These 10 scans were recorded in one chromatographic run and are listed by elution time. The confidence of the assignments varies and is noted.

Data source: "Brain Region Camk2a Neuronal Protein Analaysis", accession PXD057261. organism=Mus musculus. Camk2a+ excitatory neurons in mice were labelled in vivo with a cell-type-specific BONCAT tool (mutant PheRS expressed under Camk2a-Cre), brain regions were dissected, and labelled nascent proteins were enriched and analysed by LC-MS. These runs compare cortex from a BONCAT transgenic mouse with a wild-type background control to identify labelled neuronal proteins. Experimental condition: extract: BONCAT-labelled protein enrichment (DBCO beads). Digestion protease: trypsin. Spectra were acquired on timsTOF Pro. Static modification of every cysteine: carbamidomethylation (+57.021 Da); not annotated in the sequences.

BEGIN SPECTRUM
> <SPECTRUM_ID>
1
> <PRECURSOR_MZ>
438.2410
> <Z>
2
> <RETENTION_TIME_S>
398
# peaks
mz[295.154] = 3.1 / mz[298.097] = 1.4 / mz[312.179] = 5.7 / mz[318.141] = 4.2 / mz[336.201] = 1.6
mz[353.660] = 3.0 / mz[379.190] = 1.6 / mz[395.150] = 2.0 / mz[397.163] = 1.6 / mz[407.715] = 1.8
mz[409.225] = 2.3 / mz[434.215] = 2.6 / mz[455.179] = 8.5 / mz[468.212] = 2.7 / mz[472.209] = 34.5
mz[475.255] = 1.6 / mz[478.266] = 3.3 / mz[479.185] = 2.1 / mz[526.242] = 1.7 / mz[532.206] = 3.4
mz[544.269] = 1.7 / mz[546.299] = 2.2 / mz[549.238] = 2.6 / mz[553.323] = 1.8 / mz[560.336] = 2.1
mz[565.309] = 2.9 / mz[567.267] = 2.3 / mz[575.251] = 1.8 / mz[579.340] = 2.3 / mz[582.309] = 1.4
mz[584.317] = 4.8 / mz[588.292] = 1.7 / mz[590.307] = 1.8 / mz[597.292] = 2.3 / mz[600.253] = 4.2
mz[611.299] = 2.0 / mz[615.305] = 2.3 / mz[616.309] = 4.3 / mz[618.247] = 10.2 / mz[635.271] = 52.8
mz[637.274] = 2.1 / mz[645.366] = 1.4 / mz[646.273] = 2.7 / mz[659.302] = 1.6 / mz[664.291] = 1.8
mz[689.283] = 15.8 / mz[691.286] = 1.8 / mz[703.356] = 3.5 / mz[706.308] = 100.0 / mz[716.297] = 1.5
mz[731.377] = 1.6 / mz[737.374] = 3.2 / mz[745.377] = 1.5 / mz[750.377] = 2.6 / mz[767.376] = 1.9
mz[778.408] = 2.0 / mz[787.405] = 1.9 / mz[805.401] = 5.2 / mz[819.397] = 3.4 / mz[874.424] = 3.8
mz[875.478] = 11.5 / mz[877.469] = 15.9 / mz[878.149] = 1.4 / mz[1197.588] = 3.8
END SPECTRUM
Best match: no reliable match

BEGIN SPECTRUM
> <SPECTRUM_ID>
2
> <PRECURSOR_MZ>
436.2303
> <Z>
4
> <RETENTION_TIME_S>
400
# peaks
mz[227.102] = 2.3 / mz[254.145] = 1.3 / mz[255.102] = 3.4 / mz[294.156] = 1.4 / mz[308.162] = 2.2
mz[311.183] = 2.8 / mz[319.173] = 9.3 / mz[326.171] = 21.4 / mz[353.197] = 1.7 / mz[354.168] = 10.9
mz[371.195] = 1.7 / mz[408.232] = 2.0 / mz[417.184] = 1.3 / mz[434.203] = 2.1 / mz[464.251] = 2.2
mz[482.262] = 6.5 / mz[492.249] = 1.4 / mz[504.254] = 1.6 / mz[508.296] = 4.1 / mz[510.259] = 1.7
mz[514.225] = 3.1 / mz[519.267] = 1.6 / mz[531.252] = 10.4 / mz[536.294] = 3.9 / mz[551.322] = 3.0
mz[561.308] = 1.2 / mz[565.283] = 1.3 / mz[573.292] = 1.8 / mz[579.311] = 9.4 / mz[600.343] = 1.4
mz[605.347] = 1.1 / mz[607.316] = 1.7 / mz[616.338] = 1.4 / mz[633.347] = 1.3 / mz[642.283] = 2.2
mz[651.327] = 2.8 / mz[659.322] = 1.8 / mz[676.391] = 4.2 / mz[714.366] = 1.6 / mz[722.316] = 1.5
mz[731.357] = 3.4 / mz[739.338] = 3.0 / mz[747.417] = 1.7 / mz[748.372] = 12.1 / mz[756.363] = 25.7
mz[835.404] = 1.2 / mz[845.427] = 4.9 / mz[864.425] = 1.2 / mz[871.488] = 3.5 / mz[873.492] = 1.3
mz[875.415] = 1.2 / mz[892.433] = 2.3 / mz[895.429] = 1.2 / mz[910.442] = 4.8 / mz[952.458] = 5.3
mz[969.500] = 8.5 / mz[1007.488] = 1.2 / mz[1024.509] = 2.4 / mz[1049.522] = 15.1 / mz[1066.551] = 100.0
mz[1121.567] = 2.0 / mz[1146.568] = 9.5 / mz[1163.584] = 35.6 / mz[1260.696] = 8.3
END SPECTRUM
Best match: unknown

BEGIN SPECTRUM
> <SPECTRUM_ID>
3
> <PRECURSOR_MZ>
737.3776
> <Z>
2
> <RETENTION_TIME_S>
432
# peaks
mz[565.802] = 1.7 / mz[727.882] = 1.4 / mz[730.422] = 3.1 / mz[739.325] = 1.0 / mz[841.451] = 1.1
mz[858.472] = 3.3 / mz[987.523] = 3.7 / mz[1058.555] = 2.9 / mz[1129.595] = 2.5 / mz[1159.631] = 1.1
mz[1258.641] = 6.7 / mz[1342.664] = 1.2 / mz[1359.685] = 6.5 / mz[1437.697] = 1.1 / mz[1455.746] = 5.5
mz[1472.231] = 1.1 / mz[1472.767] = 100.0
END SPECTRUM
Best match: unknown
A peptide near this m/z would explain some peaks: LTEAAEQNKEAIR (2+), giving y6 730.422, y8 987.523, y9 1058.555, y10 1129.595, y11 1258.641, y12 1359.685

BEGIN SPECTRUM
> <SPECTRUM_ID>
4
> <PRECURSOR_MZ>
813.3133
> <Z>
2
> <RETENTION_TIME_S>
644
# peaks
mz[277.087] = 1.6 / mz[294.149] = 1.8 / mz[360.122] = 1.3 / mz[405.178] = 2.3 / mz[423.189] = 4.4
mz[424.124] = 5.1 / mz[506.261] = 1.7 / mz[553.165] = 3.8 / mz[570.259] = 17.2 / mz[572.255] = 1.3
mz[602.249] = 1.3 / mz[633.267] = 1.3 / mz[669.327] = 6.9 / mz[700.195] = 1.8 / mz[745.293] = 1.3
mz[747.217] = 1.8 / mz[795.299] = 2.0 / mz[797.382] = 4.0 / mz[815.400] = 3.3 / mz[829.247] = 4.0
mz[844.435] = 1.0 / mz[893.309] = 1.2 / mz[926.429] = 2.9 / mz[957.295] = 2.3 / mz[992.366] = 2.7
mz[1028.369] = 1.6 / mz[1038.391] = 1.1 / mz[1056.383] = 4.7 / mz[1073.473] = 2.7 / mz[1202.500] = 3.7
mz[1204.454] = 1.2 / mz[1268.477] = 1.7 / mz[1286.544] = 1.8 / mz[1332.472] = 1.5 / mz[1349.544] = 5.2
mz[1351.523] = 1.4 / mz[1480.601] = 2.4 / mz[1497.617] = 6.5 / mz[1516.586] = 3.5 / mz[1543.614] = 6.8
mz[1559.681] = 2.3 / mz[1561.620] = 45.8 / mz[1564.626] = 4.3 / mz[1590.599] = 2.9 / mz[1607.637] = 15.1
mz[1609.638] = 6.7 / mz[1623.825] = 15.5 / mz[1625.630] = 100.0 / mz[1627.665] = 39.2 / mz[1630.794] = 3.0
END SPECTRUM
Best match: none found

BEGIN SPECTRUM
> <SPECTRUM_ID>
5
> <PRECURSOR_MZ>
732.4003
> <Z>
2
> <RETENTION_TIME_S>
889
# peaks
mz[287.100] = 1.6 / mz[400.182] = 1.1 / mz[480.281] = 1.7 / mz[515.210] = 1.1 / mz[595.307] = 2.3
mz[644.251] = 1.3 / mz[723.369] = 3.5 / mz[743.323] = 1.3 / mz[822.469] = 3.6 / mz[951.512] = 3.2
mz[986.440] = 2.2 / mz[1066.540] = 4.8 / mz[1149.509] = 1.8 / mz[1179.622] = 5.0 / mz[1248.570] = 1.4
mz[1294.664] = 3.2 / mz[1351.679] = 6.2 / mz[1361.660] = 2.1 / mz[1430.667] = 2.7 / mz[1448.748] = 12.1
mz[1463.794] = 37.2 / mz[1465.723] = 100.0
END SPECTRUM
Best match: no reliable match
A peptide near this m/z would explain some peaks: NGDLDEVKDYVAK (2+), giving b3 287.100, b4 400.182, y4 480.281, b5 515.210, y5 595.307, b6 644.251, b7 743.323, y7 822.469, y8 951.512, b9 986.440, y9 1066.540, b10 1149.509, y10 1179.622, b11 1248.570, y12 1351.679

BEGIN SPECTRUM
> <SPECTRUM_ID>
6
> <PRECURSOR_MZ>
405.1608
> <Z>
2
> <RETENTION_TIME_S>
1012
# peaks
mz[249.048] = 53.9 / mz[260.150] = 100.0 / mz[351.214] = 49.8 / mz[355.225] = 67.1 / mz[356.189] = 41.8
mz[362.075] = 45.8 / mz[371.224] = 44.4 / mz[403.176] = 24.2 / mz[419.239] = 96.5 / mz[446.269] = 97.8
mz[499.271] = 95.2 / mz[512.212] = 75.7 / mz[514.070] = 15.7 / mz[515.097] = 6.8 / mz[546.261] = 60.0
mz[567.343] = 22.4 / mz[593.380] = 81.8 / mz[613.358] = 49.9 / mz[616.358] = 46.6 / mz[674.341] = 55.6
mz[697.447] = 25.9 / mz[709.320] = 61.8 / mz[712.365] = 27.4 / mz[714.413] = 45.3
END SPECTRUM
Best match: unknown

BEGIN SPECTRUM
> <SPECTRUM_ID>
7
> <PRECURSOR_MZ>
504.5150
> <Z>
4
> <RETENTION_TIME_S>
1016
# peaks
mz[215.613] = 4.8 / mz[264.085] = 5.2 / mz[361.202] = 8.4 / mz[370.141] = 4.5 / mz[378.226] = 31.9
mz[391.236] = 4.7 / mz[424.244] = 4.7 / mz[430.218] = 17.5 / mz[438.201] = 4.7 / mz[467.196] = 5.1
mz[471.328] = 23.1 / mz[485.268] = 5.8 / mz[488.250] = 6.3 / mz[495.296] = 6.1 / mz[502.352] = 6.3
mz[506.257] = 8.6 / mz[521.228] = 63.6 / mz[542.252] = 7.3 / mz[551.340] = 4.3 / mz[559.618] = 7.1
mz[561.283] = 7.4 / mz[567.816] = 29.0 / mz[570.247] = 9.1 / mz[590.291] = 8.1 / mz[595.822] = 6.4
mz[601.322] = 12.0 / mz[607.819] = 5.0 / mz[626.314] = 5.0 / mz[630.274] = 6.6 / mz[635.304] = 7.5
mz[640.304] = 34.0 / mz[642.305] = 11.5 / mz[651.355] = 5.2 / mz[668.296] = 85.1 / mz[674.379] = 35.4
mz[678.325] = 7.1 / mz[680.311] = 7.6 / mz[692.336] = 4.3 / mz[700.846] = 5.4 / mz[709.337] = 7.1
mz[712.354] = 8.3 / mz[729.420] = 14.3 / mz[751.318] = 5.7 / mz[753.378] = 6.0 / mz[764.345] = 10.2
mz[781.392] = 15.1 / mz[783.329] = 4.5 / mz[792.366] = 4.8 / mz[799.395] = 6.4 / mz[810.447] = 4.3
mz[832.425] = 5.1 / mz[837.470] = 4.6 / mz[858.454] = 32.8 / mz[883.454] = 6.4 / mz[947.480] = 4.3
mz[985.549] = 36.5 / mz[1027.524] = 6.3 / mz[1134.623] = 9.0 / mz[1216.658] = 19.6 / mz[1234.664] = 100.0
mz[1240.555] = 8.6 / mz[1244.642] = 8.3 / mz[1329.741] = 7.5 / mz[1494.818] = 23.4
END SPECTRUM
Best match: unknown

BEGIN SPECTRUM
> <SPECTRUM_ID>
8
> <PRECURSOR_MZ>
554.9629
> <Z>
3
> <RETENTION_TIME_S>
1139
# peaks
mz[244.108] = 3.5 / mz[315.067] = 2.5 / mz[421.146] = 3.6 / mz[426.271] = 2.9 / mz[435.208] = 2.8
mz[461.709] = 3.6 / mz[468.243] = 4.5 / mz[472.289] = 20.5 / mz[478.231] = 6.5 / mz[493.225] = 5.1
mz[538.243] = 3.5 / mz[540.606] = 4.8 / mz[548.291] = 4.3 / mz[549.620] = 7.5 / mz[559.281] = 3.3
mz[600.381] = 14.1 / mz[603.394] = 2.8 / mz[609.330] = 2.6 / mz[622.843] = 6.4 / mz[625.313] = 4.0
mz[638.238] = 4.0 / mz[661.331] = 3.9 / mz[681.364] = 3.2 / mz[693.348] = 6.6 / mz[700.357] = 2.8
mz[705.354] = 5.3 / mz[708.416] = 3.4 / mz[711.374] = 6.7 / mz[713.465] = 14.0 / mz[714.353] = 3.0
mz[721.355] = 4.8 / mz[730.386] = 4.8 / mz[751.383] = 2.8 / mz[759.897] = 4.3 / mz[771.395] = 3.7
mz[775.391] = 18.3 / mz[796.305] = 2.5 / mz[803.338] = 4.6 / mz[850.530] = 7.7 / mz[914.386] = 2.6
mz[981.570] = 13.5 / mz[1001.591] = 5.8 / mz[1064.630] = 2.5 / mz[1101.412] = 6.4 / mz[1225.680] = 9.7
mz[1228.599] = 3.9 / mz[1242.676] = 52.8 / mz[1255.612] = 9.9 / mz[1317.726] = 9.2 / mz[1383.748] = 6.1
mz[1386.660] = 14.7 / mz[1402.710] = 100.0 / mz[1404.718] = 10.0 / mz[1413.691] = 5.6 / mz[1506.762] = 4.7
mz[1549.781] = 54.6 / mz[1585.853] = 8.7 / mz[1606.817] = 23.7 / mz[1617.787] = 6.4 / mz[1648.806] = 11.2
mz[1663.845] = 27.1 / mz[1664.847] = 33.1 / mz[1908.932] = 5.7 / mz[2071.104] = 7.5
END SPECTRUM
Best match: unidentified
A peptide near this m/z would explain some peaks: GGFCNFMHLKPISR (3+), giving y4 472.289, y5 600.381, y6 713.465, y7 850.530, y8 981.570, y10 1242.676, y11 1402.710, y12 1549.781

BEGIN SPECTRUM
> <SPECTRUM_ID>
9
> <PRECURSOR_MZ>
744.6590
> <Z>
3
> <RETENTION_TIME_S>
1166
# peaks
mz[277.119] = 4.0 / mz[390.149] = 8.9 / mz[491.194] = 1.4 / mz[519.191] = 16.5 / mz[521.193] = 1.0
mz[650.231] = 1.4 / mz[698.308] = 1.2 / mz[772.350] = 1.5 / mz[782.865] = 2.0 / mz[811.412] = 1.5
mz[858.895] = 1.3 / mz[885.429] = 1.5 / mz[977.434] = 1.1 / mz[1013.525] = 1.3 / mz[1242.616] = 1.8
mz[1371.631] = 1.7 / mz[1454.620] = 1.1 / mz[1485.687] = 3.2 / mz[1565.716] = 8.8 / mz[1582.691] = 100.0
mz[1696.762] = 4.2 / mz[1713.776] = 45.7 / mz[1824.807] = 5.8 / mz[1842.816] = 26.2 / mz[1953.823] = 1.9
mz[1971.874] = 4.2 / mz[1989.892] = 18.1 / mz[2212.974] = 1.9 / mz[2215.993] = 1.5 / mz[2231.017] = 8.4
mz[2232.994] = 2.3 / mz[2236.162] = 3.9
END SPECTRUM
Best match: unidentified

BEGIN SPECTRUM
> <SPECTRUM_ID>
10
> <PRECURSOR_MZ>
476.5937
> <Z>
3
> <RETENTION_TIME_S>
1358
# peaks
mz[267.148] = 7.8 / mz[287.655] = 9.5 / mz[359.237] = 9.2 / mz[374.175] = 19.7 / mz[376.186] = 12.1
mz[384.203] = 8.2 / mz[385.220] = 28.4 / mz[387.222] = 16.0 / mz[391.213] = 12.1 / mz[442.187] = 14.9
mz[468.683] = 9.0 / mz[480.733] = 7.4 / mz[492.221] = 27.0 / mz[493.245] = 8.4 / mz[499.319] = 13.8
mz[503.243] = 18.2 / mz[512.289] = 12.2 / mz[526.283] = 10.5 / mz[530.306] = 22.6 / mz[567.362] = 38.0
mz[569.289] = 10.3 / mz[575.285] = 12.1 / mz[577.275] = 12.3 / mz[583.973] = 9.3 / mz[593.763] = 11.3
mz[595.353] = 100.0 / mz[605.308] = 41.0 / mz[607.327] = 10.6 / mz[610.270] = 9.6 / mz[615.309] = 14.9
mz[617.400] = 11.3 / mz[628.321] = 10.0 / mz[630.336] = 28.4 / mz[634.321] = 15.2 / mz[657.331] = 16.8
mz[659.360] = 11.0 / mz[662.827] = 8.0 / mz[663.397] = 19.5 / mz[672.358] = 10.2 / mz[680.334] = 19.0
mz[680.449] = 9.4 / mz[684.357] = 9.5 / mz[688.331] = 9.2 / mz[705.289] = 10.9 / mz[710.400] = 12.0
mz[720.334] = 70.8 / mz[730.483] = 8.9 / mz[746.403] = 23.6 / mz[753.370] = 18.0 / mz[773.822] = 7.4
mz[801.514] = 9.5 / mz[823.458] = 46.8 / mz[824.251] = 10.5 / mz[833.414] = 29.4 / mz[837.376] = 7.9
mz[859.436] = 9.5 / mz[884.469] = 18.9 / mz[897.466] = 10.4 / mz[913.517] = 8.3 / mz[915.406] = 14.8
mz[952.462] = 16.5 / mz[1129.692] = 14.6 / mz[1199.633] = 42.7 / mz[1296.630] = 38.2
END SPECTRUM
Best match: DRLPLLDIACNK (fairly confident)
Modified residues: only the fixed ones
What each peak is:
* 385.220 = b3
* 492.221 = y4
* 567.362 = a5
* 595.353 = b5
* 605.308 = y5
* 720.334 = y6
* 823.458 = b7
* 833.414 = y7